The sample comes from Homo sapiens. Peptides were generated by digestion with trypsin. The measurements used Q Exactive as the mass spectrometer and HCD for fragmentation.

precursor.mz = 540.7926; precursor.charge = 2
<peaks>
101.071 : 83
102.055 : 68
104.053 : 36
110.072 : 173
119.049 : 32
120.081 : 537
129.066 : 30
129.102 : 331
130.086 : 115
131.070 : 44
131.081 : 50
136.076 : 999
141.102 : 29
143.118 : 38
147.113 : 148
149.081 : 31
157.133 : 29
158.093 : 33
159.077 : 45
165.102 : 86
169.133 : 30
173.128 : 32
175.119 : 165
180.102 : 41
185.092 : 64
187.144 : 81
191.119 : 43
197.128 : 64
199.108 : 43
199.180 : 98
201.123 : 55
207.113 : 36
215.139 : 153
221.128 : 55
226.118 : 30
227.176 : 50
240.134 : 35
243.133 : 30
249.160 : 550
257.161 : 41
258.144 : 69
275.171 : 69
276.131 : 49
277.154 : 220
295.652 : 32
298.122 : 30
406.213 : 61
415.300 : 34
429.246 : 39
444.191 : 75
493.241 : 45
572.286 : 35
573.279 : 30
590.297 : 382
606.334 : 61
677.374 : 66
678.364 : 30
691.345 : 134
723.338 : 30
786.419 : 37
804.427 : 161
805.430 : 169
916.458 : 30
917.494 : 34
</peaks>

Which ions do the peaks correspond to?
147.113 is y1+, 275.171 is y2+, 406.213 is y3+, 493.241 is y4+, 590.297 is y5+, 295.652 is y5++, 691.345 is y6+, 804.427 is y7+, 277.154 is b2+, 129.102 is y1-H2O+, 130.086 is y1-NH3+, 257.161 is y2-H2O+, 258.144 is y2-NH3+, 572.286 is y5-H2O+, 786.419 is y7-H2O+, 916.458 is b8-H2O+, 249.160 is a2+, 185.092 is internal PS, 187.144 is internal LT-CO, 197.128 is internal LT-H2O, 199.108 is internal TP, 199.180 is internal LL-CO, 215.139 is internal LT, 227.176 is internal LL, 444.191 is internal PSMQ, 101.071 is Q immonium, 104.053 is M immonium, 136.076 is Y immonium

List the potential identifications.
1) YLLTPSMQK: 99%

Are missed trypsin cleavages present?
No, none.

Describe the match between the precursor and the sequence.
Since the calculated m/z is 540.7915, the error works out to +2.0 ppm.